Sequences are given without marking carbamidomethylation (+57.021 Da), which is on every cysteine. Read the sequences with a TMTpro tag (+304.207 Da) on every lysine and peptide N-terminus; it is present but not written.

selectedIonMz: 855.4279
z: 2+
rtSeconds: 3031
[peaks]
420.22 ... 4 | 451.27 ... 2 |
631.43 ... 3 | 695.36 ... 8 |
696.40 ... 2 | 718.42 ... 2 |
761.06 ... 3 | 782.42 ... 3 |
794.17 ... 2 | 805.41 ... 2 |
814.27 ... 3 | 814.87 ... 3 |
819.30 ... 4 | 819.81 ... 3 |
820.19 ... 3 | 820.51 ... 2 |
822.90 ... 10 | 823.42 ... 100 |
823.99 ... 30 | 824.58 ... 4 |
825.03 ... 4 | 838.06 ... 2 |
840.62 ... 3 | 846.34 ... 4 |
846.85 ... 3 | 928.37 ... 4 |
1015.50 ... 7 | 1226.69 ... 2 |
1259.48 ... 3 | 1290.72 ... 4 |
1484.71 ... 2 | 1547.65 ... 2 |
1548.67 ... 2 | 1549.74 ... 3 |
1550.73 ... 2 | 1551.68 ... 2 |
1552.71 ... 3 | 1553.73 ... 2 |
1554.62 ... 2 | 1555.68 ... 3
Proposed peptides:
1. DSCFNSPM[Oxidation]K, probability 90%
Precursor error: +0.2 ppm
Bonds covered: 5 of 8
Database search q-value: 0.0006
Precursor neutral mass: 1708.841 Da
Order taken from the database: S2-F4, P7-M8
Explained peaks: 420.22 -> b1 | 451.27 -> y1 | 695.36 -> y3 | 696.40 -> y3 M+1 | 782.42 -> y4 | 814.27 -> b4 | 846.34 -> p-H2O++ | 928.37 -> b5 | 1015.50 -> b6 | 1259.48 -> b8 | 1290.72 -> y8

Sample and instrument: Material from Macaca mulatta was analysed. Recorded for this sample: run type: fraction series; material: seminal fluid; mixed conditions: pre-THC, moderate THC, heavy THC and post-discontinuation samples plus pooled reference. Enzyme: trypsin. For these measurements the instrument was Orbitrap Fusion. Fragment m/z values are accurate only to about 0.5.